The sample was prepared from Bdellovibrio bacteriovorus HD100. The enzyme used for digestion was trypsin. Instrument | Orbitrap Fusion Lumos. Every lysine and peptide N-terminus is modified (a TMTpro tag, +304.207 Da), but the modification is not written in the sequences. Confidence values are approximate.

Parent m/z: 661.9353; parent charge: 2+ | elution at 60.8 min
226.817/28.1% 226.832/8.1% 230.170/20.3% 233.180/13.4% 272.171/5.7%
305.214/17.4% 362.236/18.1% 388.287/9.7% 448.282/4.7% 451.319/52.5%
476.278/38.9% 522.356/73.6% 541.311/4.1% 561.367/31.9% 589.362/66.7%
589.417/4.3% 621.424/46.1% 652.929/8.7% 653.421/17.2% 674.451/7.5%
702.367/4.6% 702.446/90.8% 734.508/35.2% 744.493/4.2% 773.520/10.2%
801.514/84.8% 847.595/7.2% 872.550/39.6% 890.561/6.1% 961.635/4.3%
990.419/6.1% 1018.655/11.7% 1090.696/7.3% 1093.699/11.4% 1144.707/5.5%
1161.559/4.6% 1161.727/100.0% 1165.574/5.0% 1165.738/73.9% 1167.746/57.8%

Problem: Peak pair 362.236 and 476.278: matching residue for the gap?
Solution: The difference is 114.042, which corresponds to asparagine (N), residue mass 114.043.

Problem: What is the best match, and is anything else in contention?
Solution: GNILVAK
Estimated probability: 0.99

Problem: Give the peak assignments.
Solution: 702.45 [b4], 801.51 [b5], 522.36 [y2], 589.36 [b3], 451.32 [y1], 621.42 [y3], 872.55 [b6], 476.28 [b2], 734.51 [y4], 561.37 [a3], 362.24 [b1], 305.21 [intact tag], 653.42 [prec-17^2], 773.52 [a5], 652.93 [prec-18^2], 674.45 [a4], 847.60 [y5], 448.28 [a2], 961.64 [y6]